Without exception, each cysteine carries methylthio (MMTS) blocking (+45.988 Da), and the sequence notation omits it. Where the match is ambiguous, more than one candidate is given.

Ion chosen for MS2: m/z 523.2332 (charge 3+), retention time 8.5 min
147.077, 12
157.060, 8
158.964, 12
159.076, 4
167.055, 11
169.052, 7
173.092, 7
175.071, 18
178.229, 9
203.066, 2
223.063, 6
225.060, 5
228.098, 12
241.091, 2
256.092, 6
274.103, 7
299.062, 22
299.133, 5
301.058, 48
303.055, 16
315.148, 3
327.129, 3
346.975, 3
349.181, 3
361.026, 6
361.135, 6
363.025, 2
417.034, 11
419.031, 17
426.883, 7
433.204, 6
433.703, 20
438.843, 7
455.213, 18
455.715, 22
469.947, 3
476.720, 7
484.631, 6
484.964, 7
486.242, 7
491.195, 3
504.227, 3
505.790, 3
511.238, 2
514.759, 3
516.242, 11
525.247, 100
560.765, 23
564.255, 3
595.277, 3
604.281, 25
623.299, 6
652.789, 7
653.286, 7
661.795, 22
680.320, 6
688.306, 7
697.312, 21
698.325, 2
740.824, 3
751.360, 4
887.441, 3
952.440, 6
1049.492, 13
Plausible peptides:
  SSADSAPSNAGHHSSR	99%
Molecular formula: C60H94N24O26 | Error: +0.4 ppm | Backbone bonds with an ion: 13 of 15 | From protein: SMC5-SMC6 complex localization factor protein 2 (Slf2, Q6P9P0) | Protein positions: 517-532 | Protein's organism: Mus musculus | Precursor neutral mass: 1566.678 Da
Labelled peaks:
y10^2 525.247
y12^2 604.281
y11^2 560.765
y13^2 661.795
y14^2 697.312
b2 175.071
y10 1049.492
b3-18 228.098
a2 147.077
y10-18^2 516.242
b2-18 157.060
int(SAD) 274.103
y4 486.242
y14-18^2 688.306
y13-17^2 653.286
y13-18^2 652.789
y9^2 476.720
y8^2 433.204
int(SAD-18) 256.092
y9 952.440
y6 680.320
y5 623.299
b4 361.135
int(PSN) 299.133
int(SA) 159.076
y7 751.360
y15^2 740.824
y3 349.181
y12-18^2 595.277
int(PSNAGH) 564.255
int(DS) 203.066

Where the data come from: Species sampled: Mus musculus. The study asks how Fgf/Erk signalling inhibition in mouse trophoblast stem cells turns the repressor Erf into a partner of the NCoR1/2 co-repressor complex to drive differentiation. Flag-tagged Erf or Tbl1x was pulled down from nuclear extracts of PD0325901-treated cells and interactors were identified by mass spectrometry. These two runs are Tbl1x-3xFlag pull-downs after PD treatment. The sample: strain: TSGFP trophoblast stem cell line; material: trophoblast stem cells; genotype: Tbl1x-3xFlag overexpression; treatment: PD0325901; dose: 3 µM; extract: anti-FLAG co-immunoprecipitation of nuclear extract, on-bead digest; method: Orbitrap Fusion Lumos. The proteins were cleaved with trypsin. Ions fragmented via HCD.